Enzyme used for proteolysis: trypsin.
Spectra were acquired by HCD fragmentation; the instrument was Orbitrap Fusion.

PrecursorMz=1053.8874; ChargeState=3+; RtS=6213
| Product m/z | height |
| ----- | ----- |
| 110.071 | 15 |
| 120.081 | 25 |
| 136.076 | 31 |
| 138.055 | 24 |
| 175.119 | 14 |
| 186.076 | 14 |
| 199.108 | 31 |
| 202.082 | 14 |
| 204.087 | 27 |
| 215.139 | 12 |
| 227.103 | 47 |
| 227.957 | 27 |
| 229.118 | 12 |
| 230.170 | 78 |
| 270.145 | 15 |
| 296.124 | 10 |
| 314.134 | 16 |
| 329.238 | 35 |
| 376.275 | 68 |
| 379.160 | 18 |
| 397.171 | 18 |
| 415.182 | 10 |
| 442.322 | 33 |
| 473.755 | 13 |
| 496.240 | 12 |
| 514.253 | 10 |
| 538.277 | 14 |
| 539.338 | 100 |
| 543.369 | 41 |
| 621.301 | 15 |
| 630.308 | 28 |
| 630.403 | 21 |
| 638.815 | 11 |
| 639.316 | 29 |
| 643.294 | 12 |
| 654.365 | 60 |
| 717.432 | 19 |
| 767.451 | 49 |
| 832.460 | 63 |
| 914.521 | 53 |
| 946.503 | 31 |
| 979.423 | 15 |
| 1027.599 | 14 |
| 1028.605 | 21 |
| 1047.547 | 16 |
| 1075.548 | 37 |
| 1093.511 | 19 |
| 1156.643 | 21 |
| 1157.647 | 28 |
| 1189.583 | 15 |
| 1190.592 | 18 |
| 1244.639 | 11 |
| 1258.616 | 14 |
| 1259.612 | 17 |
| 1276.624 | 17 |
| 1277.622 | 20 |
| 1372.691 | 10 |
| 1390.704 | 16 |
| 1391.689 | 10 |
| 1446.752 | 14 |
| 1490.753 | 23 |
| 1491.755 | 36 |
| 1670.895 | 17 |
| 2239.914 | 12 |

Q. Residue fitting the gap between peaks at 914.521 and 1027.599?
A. Here the gap is 113.078, a match for leucine or isoleucine (L/I) with its residue mass of 113.084.

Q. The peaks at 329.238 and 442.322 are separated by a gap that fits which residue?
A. The gap comes to 113.084. The residue that fits is leucine or isoleucine (L/I), residue mass 113.084.

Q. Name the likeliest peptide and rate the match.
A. [+229.1629]-VLTSSDNENSLTPESTVELFLDYK[+229.1629] [99%]

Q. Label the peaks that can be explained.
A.
376.275,y(1)
539.338,y(2)
654.365,y(3)
767.451,y(4)
914.521,y(5)
1027.599,y(6)
1156.643,y(7)
329.238,b(1)
442.322,b(2)
543.369,b(3)
630.403,b(4)
717.432,b(5)
832.460,b(6)
946.503,b(7)
1075.548,b(8)
1189.583,b(9)
1276.624,b(10)
1490.753,b(12)
1258.616,b(10)-H2O
1047.547,a(8)
199.108,int TP
202.082,int NS
215.139,int LT
227.103,int PE
229.118,int VE
296.124,int PES-H2O
314.134,int PES
415.182,int TPES
514.253,int PESTV
643.294,int PESTVE
120.081,imm F
136.076,imm Y
230.170,intact tag
1157.647,y(7) M+1
1190.592,b(9) M+1
1259.612,b(10)-H2O M+1
1277.622,b(10) M+1
1491.755,b(12) M+1

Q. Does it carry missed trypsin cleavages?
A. None present.

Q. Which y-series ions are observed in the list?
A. y1, y2, y3, y4, y5, y6 and y7.

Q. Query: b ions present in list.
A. b1, b2, b3, b4, b5, b6, b7, b8, b9, b10 and b12.